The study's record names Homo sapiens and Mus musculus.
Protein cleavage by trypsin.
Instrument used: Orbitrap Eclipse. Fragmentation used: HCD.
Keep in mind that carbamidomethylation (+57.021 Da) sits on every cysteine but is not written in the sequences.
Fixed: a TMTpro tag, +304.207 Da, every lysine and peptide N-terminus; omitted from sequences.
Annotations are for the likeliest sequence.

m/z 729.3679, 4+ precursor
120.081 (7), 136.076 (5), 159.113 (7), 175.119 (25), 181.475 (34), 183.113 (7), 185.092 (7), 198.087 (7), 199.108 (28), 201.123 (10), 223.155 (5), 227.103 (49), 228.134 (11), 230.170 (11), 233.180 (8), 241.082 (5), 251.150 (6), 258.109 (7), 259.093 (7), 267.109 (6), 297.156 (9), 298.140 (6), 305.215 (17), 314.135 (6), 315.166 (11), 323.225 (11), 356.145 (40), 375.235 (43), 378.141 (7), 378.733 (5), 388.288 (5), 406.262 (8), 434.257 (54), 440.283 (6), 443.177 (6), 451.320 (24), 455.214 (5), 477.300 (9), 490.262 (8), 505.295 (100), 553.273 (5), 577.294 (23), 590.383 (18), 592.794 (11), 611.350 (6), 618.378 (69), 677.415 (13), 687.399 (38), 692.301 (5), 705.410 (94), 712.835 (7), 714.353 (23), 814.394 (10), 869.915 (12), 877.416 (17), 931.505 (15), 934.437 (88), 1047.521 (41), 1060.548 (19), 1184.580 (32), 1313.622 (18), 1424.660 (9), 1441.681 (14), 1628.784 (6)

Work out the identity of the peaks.
175.119 = y1, 375.235 = y3, 490.262 = y4, 577.294 = y5, 714.353 = y6, 877.416 = y7, 934.437 = y8, 1047.521 = y9, 1184.580 = y10, 592.794 = y10 2+, 1313.622 = y11, 1441.681 = y12, 814.394 = y14 2+, 434.257 = b1, 505.295 = b2, 618.378 = b3, 705.410 = b4, 931.505 = b6, 1060.548 = b7, 1424.660 = y12-NH3, 712.835 = y12-NH3 2+, 869.915 = y15-NH3 2+, 687.399 = b4-H2O, 406.262 = a1, 477.300 = a2, 590.383 = a3, 677.415 = a4, 183.113 = internal-LS-H2O, 185.092 = internal-SP, 199.108 = internal-PE-CO, 201.123 = internal-LS, 223.155 = internal-HL-CO, 227.103 = internal-PE, 228.134 = internal-VQ, 241.082 = internal-EE-H2O, 251.150 = internal-HL, 258.109 = internal-QE, 259.093 = internal-EE, 267.109 = internal-EH, 297.156 = internal-VQS-H2O, 314.135 = internal-SPE, 315.166 = internal-VQS, 356.145 = internal-PEE, 443.177 = internal-SPEE, 455.214 = internal-PEEV, 136.076 = imm Y, 305.215 = intact tag

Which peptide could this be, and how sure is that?
EALSPEEVQSVQEHLGYHSDSLR
Match confidence: almost certain

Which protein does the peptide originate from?
Anamorsin (Ciapin1, Q8WTY4, Mus musculus), residues 133 to 155.